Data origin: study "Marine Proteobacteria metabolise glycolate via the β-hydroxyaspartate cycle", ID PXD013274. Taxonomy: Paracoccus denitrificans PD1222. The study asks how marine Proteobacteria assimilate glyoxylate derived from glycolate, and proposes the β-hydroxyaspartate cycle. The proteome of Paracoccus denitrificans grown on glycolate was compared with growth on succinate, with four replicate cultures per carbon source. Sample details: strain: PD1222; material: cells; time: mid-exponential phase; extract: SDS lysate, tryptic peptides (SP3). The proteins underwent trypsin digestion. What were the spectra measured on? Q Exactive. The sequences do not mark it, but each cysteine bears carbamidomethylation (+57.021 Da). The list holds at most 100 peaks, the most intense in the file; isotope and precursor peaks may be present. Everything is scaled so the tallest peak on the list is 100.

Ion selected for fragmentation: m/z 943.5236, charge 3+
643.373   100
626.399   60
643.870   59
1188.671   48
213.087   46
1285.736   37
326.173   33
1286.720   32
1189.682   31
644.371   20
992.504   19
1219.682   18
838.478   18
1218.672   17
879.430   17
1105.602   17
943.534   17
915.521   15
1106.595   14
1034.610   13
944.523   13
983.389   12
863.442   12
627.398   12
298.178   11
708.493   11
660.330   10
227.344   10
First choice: LGPAQDAPEILLPDLPPGPVPDPALVAR - probable
Modifications: none
Monoisotopic mass: 2827.5484 Da
Explained intensity: 82%
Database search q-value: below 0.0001
Organism: Paracoccus denitrificans
Assignments:
m/z 626.399: y6
m/z 838.478: y8
m/z 1034.610: y10
m/z 1188.671: y12
m/z 1285.736: y13
m/z 643.373: y13^2+
m/z 879.430: b9
m/z 992.504: b10
m/z 1105.602: b11
m/z 1218.672: b12
m/z 943.534: p^3+
m/z 213.087: int(PD)
m/z 326.173: int(LPD)
m/z 627.398: y6 M+1
m/z 643.870: y13^2+ M+1
m/z 644.371: y13^2+ M+2
m/z 1106.595: b11 M+1
m/z 1189.682: y12 M+1
m/z 1219.682: b12 M+1